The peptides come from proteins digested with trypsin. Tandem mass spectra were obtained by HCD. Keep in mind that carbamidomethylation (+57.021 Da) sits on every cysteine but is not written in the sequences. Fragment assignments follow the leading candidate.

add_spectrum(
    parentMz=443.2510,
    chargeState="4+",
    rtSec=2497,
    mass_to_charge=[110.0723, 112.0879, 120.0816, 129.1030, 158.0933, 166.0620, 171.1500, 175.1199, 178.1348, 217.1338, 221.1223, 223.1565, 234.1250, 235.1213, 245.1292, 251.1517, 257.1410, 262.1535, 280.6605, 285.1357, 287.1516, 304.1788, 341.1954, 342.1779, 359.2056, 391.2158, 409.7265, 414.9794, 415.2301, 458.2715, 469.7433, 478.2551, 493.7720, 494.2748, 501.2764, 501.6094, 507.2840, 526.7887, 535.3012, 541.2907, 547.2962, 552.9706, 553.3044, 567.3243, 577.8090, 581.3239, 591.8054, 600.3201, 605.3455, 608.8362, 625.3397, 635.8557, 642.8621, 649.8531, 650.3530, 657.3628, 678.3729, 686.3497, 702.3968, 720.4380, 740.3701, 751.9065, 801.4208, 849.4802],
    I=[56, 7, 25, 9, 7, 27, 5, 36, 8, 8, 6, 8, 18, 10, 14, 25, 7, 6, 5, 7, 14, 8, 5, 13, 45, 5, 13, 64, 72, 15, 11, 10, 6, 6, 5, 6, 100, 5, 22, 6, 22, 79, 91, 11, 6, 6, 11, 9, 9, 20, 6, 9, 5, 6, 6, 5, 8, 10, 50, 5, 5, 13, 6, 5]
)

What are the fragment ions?
110.0723: H immonium | 112.0879: R-NH3 immonium | 120.0816: F immonium | 158.0933: y1-NH3 | 175.1199: y1 | 223.1565: a2 | 245.1292: y2-NH3 | 251.1517: b2 | 257.1410: HF-CO internal | 262.1535: y2 | 285.1357: HF internal | 304.1788: FR internal | 341.1954: y3-H2O | 342.1779: y3-NH3 | 359.2056: y3 | 391.2158: b6-NH3²⁺ | 414.9794: y13⁴⁺ | 415.2301: y13⁴⁺ iso1 | 458.2715: y4 | 507.2840: y12³⁺ | 526.7887: y9-NH3²⁺ | 535.3012: y9²⁺ | 552.9706: y13³⁺ | 553.3044: y13³⁺ iso1 | 600.3201: y10-NH3²⁺ | 605.3455: y5 | 608.8362: y10²⁺ | 678.3729: y11-NH3²⁺ | 702.3968: y6 | 751.9065: y12-NH3²⁺

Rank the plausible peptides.
  IHFRFPNRPFVPSR | 99%